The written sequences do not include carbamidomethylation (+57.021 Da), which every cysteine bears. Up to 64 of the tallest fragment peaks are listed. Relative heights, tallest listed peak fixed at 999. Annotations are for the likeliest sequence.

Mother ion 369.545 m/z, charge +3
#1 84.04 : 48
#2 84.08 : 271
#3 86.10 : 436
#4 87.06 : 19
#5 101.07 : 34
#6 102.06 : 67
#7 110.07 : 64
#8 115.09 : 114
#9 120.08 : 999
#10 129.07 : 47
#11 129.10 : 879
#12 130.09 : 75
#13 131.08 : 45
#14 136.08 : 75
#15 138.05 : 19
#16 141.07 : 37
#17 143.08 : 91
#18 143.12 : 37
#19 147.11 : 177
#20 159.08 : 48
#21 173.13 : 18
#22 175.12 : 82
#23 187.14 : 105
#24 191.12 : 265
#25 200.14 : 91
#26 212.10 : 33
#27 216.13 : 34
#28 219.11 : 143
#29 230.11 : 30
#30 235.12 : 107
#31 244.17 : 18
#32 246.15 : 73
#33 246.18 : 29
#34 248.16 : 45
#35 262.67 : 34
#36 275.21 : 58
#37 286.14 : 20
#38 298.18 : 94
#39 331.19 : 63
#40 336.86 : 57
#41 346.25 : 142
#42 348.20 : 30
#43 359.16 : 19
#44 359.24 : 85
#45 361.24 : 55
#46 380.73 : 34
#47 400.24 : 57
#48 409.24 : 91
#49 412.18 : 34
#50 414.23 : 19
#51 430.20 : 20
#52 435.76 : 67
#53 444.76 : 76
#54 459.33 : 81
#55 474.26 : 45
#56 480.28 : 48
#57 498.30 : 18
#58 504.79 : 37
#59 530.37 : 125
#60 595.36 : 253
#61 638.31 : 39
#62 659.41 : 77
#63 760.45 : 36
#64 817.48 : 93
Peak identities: 147.11 y1 +K; 275.21 y2 +K; 346.25 y3 +A; 459.33 y4 +I; 530.37 y5 +A; 659.41 y6 +E; 380.73 y7^2+ +T; 817.48 y8 +G; 409.24 y8^2+; 444.76 y9^2+ +A; 480.28 y10^2+ +A; 219.11 b2 +FA; 129.10 y1-18; 130.09 y1-17; 400.24 y8-18^2+; 435.76 y9-18^2+; 191.12 a2; 101.07 int(AG-28); 115.09 int(AA-28); 129.07 int(AG); 131.08 int(GT-28); 141.07 int(GT-18); 143.08 int(AA); 159.08 int(GT); 200.14 int(AK); 212.10 int(AGT-18); 230.11 int(AGT); 84.04 E-18 immonium; 84.08 K-17 immonium; 86.10 L/I immonium; 102.06 E immonium; 120.08 F immonium
Suggested sequence: FAAGTEAIAKK, firm
PTMs: none
Formula: C50H83N13O15
Theoretical neutral mass: 1105.6132 Da
Explained intensity: 74%
Bond coverage: 10 of 10
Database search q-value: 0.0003
Precursor neutral mass: 1105.613 Da
Residues whose order the peaks leave open: none

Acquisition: Digestion: trypsin. Acquisition was done on Q Exactive HF.